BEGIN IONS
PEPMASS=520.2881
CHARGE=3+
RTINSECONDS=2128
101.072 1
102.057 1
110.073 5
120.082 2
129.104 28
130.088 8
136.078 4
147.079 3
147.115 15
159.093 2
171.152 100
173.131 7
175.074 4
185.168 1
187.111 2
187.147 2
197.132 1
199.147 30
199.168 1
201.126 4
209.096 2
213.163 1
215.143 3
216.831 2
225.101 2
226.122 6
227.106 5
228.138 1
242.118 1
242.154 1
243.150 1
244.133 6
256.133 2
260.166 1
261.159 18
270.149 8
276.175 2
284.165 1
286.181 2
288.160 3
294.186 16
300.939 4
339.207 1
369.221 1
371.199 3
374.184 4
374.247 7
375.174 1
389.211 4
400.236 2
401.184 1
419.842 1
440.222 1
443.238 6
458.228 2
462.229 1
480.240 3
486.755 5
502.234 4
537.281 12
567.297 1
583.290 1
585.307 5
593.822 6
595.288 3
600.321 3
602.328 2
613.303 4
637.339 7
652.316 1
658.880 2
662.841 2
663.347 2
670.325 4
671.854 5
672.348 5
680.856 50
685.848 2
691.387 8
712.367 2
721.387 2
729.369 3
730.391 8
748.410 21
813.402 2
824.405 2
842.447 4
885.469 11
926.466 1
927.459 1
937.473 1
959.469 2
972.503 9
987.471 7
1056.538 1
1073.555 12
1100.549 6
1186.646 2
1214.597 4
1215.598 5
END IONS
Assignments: 110.07 = imm. H; 129.10 = y1-H2O; 130.09 = y1-NH3; 136.08 = imm. Y; 147.08 = internal SS-CO; 147.12 = y1; 171.15 = a2; 173.13 = internal SI-CO; 175.07 = internal SS; 187.11 = internal VS; 187.15 = internal IT-CO; 197.13 = internal IT-H2O; 199.15 = b2; 201.13 = internal SI; 215.14 = internal IT; 225.10 = internal SH; 228.14 = internal LN; 243.15 = y2-H2O; 244.13 = y2-NH3; 261.16 = y2; 270.15 = internal SSI-H2O; 286.18 = b3; 288.16 = internal SSI; 374.25 = y3; 375.17 = internal GPGY; 389.21 = internal SSIT; 443.24 = y8 2+; 486.76 = y9 2+; 537.28 = y10 2+; 585.31 = y11-NH3 2+; 593.82 = y11 2+; 637.34 = y12 2+; 671.85 = y13-H2O 2+; 672.35 = y13-NH3 2+; 680.86 = y13 2+; 691.39 = y6; 721.39 = y14-H2O 2+; 730.39 = y14 2+; 748.41 = y7; 885.47 = y8; 972.50 = y9; 1073.56 = y10; 1186.65 = y11
Candidate peptides:
- VVSSITSHGPGYLNK (0.99)
Formula: C69H111N19O22 | Calculated monoisotopic mass: 1557.8151 Da | Precursor mass error: +17.5 ppm | Intensity explained: 75% | Backbone bonds with an ion: 12 of 14 | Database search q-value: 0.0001 | Order taken from the database: P10-Y12

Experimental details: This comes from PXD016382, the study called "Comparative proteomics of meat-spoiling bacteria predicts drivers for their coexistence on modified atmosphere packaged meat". Recorded for this sample: material: bacterial cells; medium: meat simulation medium; time: exponential growth phase. Digestion enzyme: trypsin. How were the spectra acquired? On Q Exactive HF-X, using HCD.